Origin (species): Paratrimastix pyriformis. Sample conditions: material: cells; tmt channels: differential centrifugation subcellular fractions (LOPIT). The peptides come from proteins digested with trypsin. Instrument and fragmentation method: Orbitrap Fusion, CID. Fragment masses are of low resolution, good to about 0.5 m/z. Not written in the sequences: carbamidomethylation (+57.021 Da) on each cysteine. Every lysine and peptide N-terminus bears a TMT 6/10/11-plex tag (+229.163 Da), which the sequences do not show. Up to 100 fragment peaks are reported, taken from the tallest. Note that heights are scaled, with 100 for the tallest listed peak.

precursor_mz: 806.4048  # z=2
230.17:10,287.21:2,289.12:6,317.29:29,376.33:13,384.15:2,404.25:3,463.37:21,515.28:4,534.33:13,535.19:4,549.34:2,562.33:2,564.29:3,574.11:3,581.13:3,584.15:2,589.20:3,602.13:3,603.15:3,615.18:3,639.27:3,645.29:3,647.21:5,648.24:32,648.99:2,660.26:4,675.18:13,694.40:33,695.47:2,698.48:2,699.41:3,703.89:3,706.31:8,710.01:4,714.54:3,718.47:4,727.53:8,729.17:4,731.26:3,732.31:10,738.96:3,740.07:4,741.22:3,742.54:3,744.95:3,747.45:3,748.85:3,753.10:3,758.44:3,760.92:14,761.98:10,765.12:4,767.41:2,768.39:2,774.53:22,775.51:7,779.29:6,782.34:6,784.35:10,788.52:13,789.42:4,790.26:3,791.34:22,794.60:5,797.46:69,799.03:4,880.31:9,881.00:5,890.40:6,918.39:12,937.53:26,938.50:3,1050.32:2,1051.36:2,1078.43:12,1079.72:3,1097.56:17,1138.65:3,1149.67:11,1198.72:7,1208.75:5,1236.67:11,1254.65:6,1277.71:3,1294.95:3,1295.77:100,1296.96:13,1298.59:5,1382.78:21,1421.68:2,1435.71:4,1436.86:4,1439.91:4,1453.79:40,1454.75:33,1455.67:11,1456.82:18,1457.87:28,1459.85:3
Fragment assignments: a1 = 289.12 | b1 = 317.29 | y1 = 376.33 | y2 = 463.37 | b3 = 515.28 | y3 = 534.33 | y3 M+1 = 535.19 | y9^2+ = 648.24 | b4 = 675.18 | y4 = 694.40 | y4 M+1 = 695.47 | b5-18 = 714.54 | b5 = 732.31 | precursor-18^2+ = 797.46 | y5 = 880.31 | b6 = 918.39 | y6 = 937.53 | y6 M+1 = 938.50 | b7 = 1078.43 | y7 = 1097.56 | b8 = 1149.67 | y8 = 1198.72 | b9 = 1236.67 | y9-18 = 1277.71 | y9 = 1295.77 | y9 M+1 = 1296.96
Match: SPTCGWCASK (confidence 99%)
Mass error: -0.0 ppm | Intensity explained: 50% | Bond coverage: 9 of 9 | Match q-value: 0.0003 | From protein: CRE-TAG-53 protein (PAPYR_2922, A0ABQ8UND7) | Organism: Paratrimastix pyriformis | Precursor neutral mass: 1610.795 Da